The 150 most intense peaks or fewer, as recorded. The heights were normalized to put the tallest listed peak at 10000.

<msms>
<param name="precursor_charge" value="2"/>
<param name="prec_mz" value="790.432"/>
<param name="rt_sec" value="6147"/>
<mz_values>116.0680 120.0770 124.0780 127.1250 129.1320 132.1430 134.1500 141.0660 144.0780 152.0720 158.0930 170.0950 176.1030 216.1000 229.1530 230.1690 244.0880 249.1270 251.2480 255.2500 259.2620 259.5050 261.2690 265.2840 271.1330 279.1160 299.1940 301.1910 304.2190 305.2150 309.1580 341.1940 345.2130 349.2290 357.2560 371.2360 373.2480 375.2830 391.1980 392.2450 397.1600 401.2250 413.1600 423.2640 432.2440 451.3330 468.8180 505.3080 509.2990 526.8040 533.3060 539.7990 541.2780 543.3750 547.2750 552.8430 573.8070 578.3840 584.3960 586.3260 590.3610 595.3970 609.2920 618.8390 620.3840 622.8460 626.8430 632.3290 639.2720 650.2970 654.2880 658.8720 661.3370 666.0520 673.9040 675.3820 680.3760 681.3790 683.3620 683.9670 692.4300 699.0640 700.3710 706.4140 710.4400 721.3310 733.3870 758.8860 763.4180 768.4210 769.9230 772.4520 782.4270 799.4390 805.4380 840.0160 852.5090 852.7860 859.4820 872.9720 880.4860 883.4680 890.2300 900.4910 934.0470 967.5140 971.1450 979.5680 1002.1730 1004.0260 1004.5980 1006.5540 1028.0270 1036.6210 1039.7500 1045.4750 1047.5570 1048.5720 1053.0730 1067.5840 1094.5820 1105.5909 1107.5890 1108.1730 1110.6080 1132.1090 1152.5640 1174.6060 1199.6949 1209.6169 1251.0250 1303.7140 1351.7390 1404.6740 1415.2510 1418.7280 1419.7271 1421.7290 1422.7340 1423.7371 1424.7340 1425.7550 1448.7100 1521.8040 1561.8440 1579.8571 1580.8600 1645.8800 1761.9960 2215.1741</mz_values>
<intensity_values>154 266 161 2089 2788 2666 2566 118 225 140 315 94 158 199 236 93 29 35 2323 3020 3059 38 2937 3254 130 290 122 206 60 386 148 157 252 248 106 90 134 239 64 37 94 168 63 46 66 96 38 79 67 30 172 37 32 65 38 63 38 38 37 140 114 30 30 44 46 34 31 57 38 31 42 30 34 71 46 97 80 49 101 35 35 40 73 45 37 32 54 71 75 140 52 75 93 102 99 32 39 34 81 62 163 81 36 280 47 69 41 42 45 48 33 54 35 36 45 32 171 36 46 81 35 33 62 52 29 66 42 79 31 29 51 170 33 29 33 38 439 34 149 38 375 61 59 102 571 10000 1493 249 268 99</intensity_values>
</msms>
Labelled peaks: y3 +VPR = 371.2360, y5 +TN = 586.3260, y6 +N = 700.3710, y7 +V = 799.4390, y8 +T = 900.4910, y9 +F = 1047.5570, b2 +[TMTpro]-PM = 533.3060, b3 +F = 680.3760, b5 +TV = 880.4860, b8 +NTN = 1209.6169, y1-NH3 = 158.0930, y7-NH3 = 782.4270, y8-NH3 = 883.4680, b4-H2O = 763.4180, a2 = 505.3080, parent = 1579.8571, whole tag = 305.2150, reporter = 127.1250, reporter = 129.1320, reporter = 132.1430, reporter = 134.1500, b3 isotope = 681.3790, parent isotope = 1580.8600
Sequence: [TMTpro]-PMFTVNTNVPR 0.90
Mods: a TMTpro tag on the N-terminus | Formula: C64[13C]7H115N17[15N]2O19S | Calculated mass: 1578.8513 Da | Cleavages seen: 6 of 10 | Precursor neutral mass: 1578.849 Da | Order taken from the database: P1-M2, T7-N8, V9-R11

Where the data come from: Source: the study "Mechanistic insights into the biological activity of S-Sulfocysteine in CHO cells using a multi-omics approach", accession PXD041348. Sampled organism(s): Cricetulus griseus. Sample conditions: run type: fraction series; strain: CHO-K1 GS; material: cells; extract: tryptic peptides, high pH reversed-phase fraction; fraction: fraction 4. The proteins had been digested by trypsin. Instrument of acquisition: timsTOF Pro.